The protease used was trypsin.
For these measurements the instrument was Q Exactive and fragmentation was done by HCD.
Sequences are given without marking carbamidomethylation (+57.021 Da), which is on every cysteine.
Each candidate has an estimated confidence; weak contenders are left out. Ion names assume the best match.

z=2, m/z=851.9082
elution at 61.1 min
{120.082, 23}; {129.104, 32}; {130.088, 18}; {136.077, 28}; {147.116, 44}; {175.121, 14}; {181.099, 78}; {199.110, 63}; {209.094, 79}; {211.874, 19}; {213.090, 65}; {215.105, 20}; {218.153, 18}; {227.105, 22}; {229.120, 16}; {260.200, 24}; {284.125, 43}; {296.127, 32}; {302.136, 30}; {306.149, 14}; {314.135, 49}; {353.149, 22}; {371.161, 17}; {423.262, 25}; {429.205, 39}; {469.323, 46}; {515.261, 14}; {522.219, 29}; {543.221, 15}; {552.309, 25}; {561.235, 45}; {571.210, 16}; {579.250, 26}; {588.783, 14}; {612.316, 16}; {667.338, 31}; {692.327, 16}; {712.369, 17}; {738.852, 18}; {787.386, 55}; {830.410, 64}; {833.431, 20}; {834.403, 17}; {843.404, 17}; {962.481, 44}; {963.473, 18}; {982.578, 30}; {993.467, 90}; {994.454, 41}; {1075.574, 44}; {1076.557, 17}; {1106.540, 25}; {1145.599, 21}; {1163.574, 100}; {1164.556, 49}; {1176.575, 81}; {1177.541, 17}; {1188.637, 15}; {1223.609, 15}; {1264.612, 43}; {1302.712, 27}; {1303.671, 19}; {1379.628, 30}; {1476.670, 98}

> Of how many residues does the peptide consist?
The peptide has 14 residues.

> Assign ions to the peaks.
147.116 [y1+ +K] | 260.200 [y2+ +L] | 423.262 [y3+ +Y] | 552.309 [y4+ +E] | 667.338 [y5+ +D] | 830.410 [y6+ +Y] | 993.467 [y7+ +Y] | 1106.540 [y8+ +L] | 1163.574 [y9+ +G] | 1264.612 [y10+ +T] | 1379.628 [y11+ +D] | 738.852 [y12++ +P] | 787.386 [y13++ +P] | 227.105 [b2+ +EP] | 129.104 [y1-H2O+] | 130.088 [y1-NH3+] | 209.094 [b2-H2O+] | 306.149 [b3-H2O+] | 522.219 [b5-H2O+] | 579.250 [b6-H2O+] | 692.327 [b7-H2O+] | 199.110 [a2+] | 843.404 [p-NH3++] | 296.127 [PDT-H2O internal] | 314.135 [PDT internal] | 371.161 [PDTG internal] | 571.210 [YYDE internal] | 136.077 [Imm-Y]

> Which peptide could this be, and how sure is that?
EPPDTGLYYDEYLK - 0.99